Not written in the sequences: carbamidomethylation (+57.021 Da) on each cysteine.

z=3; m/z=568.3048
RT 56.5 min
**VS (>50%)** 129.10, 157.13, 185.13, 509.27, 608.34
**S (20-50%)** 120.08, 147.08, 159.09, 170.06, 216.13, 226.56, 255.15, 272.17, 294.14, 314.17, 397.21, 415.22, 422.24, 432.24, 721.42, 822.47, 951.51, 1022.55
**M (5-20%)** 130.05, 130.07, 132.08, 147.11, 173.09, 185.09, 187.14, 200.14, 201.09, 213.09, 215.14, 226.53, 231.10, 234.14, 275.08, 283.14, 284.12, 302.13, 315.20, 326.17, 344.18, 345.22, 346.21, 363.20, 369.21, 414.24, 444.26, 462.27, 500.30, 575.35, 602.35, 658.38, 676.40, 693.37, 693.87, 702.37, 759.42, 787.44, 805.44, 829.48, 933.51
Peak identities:
147.11 y1 +K
234.14 y2 +S
432.24 y4 +PT
602.35 y6 +GI
829.48 y9 +GGL
702.37 y14++
129.10 y1-H2O
216.13 y2-H2O
414.24 y4-H2O
415.22 y4-NH3
693.37 y14-H2O++
272.17 a2
159.09 immonium W
693.87 y14-H2O++ iso1
Possible peptides:
  WLETTDKGGLGIPTSK [strong]
Mods: none | Elemental formula: C76H123N19O25 | Precursor mass error: -0.7 ppm | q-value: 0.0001 | Taxon: Fervidobacterium pennivorans | Neutral mass: 1701.893 Da | Stretches of unproven order: W1-L2, E3-K7, G8-L10, G11-I12, P13-T14

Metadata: organism=Fervidobacterium pennivorans DSM 9078. Conditions of this sample: strain: DSM 9078; genome: CP003260. The proteins had been digested by trypsin. Instrument used: Orbitrap Exploris 480.